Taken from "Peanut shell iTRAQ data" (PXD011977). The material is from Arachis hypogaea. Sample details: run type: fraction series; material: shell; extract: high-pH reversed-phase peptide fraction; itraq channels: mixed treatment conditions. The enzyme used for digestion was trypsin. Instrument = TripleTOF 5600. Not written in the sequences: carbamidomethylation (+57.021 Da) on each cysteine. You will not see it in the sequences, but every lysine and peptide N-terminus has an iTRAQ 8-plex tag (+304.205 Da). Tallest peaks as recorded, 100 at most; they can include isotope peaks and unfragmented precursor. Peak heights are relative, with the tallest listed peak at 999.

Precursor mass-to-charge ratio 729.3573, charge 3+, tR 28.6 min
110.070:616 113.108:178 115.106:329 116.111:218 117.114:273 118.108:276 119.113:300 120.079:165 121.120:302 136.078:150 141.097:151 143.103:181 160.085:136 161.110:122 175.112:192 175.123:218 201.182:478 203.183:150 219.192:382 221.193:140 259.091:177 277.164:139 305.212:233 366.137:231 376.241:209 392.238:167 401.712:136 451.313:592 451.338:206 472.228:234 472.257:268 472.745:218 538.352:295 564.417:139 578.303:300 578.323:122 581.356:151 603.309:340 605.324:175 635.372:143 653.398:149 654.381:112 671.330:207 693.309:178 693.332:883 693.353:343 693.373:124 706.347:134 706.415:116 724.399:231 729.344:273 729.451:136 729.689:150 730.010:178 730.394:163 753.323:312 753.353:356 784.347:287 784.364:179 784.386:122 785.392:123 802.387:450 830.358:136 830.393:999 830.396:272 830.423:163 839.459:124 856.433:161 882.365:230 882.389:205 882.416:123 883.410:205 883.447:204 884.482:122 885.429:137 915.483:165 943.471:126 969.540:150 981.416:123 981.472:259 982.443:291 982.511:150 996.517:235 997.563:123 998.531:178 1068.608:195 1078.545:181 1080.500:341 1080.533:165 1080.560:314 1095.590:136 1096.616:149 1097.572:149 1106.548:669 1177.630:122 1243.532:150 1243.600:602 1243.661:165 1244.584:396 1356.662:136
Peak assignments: imm H (110.07) | reporter ion (113.11) | reporter ion (115.11) | reporter ion (116.11) | reporter ion (117.11) | reporter ion (118.11) | reporter ion (119.11) | reporter ion (121.12) | imm Y (136.08) | whole tag (305.21) | b1 (392.24) | b3 (578.30) | b8++ (603.31) | b4 (693.33) | y6 (753.32) | b12-H2O++ (802.39) | b5 (830.39) | y7 (882.39) | a6 (915.48) | b6 (943.47) | a7 (1078.55) | y9 (1080.50) | b7 (1106.55) | y10 (1243.60) | y11 (1356.66)
Possible peptides:
1. SADN(+0.98)HLYVVEGMQFDR	99%
Precursor error: +3.8 ppm
Explained intensity: 37%
Bonds covered: 9 of 15
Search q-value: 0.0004
Precursor neutral mass: 2185.050 Da
Order taken from the database: A2-D3, G11-R16